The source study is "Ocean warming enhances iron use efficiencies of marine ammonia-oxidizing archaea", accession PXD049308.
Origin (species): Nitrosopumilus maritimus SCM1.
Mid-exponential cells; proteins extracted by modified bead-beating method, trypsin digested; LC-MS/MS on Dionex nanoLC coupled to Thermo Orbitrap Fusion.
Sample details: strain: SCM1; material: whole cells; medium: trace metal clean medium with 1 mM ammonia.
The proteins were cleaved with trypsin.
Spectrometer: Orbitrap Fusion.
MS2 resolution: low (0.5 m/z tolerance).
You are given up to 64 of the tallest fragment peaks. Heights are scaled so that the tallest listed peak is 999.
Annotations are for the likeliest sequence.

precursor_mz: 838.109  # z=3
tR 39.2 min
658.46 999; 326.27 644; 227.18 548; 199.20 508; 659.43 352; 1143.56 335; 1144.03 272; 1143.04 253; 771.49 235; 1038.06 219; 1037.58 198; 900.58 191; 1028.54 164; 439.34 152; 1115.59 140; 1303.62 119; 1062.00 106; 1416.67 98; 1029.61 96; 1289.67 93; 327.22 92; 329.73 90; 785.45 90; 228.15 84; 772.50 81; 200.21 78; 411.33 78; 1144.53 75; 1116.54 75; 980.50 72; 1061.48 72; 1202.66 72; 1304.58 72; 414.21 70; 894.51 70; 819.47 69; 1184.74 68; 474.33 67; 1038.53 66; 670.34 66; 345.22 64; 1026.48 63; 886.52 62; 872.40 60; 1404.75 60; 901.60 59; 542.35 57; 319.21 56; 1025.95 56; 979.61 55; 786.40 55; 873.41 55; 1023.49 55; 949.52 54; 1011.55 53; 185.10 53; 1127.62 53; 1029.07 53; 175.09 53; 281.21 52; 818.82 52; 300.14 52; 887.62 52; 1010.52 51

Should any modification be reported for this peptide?
No, none to report.

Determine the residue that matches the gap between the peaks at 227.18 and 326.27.
The difference is 99.09, which corresponds to valine (V), residue mass 99.07.

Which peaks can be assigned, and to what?
y1: 175.09
a2: 199.20
b2: 227.18
y4^2: 281.21
b3: 326.27
y5^2: 329.73
a4: 411.33
b4: 439.34
y3: 474.33
y5: 658.46
y5 13C: 659.43
y6: 771.49
y6 13C: 772.50
y7: 900.58
y7 13C: 901.60
y8-H2O: 1010.52
y8: 1028.54
y18^2: 1037.58
y9: 1115.59
y9 13C: 1116.54
y20^2: 1143.56
y10: 1202.66
y11: 1289.67
y12: 1404.75

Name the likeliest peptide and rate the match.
{"IIVIPSTQQQDSSSQEIPSWIR": "very high"}

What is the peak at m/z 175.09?
The identity of the m/z 175.09 peak is y1: the last residue (R), charge 1+.

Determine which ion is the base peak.
m/z 658.46 is identified as y5, representing the last 5 residues (PSWIR), charge 1+.